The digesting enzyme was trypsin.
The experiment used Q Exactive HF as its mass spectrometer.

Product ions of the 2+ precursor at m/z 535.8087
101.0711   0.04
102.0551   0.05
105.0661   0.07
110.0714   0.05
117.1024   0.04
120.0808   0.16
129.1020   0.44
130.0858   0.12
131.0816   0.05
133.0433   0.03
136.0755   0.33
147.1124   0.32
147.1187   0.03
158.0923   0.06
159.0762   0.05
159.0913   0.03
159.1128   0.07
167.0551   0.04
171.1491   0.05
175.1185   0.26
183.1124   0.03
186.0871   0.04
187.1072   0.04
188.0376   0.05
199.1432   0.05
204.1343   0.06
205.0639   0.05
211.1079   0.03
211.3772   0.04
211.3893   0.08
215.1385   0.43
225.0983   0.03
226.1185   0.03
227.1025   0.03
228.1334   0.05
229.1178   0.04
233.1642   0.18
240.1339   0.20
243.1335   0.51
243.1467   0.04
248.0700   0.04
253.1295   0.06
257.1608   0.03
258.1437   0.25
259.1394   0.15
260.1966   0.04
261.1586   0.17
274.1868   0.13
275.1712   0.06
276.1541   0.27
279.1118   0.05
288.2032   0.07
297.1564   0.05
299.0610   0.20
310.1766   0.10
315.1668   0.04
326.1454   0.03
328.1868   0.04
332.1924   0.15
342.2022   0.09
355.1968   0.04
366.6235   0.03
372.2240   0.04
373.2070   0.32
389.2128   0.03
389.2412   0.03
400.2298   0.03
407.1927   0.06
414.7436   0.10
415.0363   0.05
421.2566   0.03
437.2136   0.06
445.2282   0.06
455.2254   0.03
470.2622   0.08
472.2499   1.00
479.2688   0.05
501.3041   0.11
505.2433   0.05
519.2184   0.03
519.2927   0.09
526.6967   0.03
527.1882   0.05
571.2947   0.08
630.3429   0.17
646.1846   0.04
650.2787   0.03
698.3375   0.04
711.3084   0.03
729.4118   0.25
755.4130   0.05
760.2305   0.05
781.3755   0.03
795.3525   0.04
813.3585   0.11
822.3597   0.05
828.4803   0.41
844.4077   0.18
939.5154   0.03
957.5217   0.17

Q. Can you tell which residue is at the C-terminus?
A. K = lysine.

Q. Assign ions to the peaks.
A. 102.0551 is Imm-E, 129.1020 is y1-H2O, 130.0858 is y1-NH3, 147.1124 is y1, 215.1385 is a2, 243.1335 is b2, 258.1437 is y2-H2O, 276.1541 is y2, 310.1766 is EVV-H2O internal, 328.1868 is EVV internal, 342.2022 is b3, 355.1968 is y3-H2O, 373.2070 is y3, 414.7436 is y7 2+, 470.2622 is y8-H2O 2+, 479.2688 is y8 2+, 501.3041 is y4, 630.3429 is y5, 729.4118 is y6, 828.4803 is y7, 939.5154 is y8-H2O, 957.5217 is y8

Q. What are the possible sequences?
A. IEVVEKPEK
Confidence: secure

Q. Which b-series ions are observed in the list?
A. b2 and b3.

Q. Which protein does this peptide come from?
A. peptidylprolyl isomerase (LOC116294251, A0A6P8HPY9, Actinia tenebrosa), residues 28 to 36.